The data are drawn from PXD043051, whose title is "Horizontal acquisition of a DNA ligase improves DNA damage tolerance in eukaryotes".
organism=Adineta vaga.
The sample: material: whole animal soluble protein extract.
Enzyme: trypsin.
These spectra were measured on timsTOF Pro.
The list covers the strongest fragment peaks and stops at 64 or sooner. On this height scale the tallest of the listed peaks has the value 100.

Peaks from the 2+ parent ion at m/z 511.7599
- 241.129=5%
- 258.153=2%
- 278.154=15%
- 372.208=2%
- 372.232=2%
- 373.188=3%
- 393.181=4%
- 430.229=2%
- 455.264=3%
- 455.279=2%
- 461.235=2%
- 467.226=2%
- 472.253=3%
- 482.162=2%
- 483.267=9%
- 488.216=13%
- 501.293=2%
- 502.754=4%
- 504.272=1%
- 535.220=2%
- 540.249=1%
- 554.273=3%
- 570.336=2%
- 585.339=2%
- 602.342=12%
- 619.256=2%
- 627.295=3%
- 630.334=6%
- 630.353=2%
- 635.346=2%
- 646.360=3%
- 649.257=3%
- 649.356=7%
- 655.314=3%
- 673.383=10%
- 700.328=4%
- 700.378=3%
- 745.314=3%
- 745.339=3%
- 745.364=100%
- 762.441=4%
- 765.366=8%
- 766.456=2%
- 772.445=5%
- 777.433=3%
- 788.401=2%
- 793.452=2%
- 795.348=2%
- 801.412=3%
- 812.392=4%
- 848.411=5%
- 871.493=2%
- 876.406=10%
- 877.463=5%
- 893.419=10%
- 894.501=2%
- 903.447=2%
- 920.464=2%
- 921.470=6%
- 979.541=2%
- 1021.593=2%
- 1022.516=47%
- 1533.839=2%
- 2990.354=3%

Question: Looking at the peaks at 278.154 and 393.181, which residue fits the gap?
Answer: The match is aspartate (D): gap 115.027, residue mass 115.027.

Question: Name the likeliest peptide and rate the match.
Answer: {"TRPQFDMK": "99%"}

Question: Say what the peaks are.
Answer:
mz,ion
241.129,b_2-NH3
258.153,b_2
278.154,y_2
373.188,b_6^2+
393.181,y_3
461.235,y_7^2+
483.267,b_4
488.216,int(PQFD)
502.754,prec-H2O^2+
540.249,y_4
602.342,a_5
619.256,int(PQFDM)
630.334,b_5
745.364,b_6
765.366,y_6
848.411,a_7
876.406,b_7
903.447,y_7-H2O
921.470,y_7
1022.516,prec

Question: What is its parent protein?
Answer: EF-hand domain-containing protein (EDS130_LOCUS14446, A0A813YSV8, Adineta ricciae), residues 219 to 226 (other genes whose proteins hold it: 13).

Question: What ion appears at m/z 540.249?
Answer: mz=540.249; ion=y_4; description=the last 4 residues (FDMK), charge 1+

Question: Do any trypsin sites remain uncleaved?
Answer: None were missed.

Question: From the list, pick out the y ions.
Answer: y2, y3, y4, y6 and y7.